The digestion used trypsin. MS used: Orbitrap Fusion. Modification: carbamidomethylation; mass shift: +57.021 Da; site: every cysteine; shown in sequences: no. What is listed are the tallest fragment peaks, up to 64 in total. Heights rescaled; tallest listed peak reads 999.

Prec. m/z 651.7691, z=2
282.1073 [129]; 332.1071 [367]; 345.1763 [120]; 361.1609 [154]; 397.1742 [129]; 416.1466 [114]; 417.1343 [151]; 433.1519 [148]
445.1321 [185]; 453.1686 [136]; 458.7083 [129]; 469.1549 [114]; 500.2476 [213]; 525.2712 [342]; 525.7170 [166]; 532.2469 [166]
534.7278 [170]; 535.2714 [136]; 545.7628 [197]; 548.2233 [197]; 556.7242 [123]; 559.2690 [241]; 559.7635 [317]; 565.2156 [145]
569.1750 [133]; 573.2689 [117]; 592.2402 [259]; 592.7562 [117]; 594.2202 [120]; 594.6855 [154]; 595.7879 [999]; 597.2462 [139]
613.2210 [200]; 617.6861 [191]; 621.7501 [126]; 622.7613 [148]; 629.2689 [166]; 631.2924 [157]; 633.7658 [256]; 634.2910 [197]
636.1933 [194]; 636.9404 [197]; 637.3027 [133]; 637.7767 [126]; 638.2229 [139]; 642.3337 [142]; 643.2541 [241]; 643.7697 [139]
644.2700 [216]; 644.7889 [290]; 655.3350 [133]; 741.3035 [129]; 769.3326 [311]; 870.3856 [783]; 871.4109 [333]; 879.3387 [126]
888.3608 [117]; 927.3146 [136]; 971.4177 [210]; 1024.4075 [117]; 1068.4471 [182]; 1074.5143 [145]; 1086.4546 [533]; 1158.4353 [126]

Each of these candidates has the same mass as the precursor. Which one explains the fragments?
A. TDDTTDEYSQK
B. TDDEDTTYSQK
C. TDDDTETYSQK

Chosen: A (TDDTTDEYSQK).

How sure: 99%
Annotation: b3 (332.11), y3-NH3 (345.18), b4 (433.15), y4 (525.27), y9-H2O++ (534.73), y10-H2O++ (592.24), p-NH3++ (643.25), y6 (769.33), y7 (870.39), y8 (971.42), y9-H2O (1068.45), y9 (1086.45)